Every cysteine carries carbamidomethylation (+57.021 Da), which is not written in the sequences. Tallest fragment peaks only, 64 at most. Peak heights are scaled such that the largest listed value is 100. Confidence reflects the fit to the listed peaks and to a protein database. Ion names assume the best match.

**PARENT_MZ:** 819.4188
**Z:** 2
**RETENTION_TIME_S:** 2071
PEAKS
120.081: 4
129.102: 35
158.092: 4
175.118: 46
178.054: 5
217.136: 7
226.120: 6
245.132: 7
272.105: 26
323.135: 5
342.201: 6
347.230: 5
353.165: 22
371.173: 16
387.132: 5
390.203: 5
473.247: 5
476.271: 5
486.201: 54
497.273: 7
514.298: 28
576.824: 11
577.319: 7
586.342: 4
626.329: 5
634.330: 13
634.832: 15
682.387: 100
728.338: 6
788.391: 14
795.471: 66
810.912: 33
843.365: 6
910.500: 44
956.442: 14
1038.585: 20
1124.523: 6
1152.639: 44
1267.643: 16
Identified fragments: y5 682.387, y6 795.471, y7 910.500, b6 728.338, b7 843.365, b8 956.442, y1-H2O 129.102, precursor-NH3++ 810.912, internal DLI 342.201, F immonium 120.081
Hits:
#1 SFRYSSDLIRHEK 65%
Neutral mass: 1636.823 Da

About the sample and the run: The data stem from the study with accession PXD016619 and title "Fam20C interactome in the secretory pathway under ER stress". Sample from Homo sapiens. Sample details: strain: HepG2; material: cells; genotype: FLAG-tagged Fam20C overexpression; extract: anti-FLAG immunoprecipitation, in-gel digest. Proteins were cut into peptides with trypsin. These are HCD spectra acquired on Q Exactive.